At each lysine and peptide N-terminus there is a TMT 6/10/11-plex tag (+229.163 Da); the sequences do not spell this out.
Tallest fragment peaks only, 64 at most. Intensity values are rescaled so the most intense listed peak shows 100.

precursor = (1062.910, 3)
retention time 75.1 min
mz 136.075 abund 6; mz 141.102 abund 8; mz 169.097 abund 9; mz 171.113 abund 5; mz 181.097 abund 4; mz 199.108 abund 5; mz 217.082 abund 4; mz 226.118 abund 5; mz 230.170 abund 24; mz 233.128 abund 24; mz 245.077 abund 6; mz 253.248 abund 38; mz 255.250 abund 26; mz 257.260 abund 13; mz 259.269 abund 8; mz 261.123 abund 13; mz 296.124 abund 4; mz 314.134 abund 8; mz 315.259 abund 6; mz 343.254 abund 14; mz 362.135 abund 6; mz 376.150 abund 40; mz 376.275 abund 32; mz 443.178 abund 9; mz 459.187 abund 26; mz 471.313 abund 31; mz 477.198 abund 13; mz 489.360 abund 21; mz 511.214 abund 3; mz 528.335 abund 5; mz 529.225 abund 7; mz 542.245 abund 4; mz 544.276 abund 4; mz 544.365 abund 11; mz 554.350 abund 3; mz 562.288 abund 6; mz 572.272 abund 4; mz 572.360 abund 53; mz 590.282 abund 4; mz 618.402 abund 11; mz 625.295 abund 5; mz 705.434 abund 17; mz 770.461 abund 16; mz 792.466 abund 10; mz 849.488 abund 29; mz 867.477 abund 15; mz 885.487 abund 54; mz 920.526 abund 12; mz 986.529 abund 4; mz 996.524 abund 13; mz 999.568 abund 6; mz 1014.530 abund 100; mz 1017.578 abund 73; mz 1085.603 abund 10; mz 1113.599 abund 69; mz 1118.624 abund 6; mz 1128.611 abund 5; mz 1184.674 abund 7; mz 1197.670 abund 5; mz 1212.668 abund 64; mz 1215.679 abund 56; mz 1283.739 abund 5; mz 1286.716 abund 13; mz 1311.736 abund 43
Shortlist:
- IQTPTDEVVVPYDTLAPTPAGSSEIK	99%
Modified residues: only the fixed ones
Calculated monoisotopic mass: 3185.7113 Da
Bond coverage: 20 of 25
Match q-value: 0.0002
Organism: Pisum sativum
Precursor neutral mass: 3185.708 Da
Order not shown by the fragments: P4-T5, P11-L15
Marked peaks: Imm-Y = 136.08; int(AP-CO) = 141.10; int(AP) = 169.10; int(TP-CO) = 171.11; int(TP-H2O) = 181.10; int(TP) = 199.11; int(TD) = 217.08; int(PAG) = 226.12; tag ion = 230.17; int(PY-CO) = 233.13; int(DE) = 245.08; int(PY) = 261.12; int(PTD-H2O) = 296.12; int(PTD) = 314.13; a1 = 315.26; b1 = 343.25; int(PYD) = 376.15; y1 = 376.28; int(PTDE) = 443.18; b2 = 471.31; int(PYDT) = 477.20; y2 = 489.36; int(PAGSSE) = 529.23; int(PTDEV) = 542.25; a3 = 544.37; b3-H2O = 554.35; b3 = 572.36; int(PYDTL) = 590.28; y3 = 618.40; y4 = 705.43; b5 = 770.46; y5 = 792.47; y6 = 849.49; b6-H2O = 867.48; b6 = 885.49; y7 = 920.53; a7 = 986.53; b7-H2O = 996.52; y8-H2O = 999.57; b7 = 1014.53; y8 = 1017.58; a8 = 1085.60; b8 = 1113.60; y9 = 1118.62; a9 = 1184.67; y10-H2O = 1197.67; b9 = 1212.67; y10 = 1215.68; a10 = 1283.74; y11 = 1286.72; b10 = 1311.74

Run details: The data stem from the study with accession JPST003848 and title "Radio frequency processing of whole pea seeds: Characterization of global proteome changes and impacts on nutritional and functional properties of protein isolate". Origin (species): Lathyrus oleraceus subsp. oleraceus. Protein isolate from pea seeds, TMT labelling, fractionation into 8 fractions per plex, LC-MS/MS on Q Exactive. Conditions of this sample: material: seed protein isolate. Proteins were digested with trypsin. Instrument used: Q Exactive.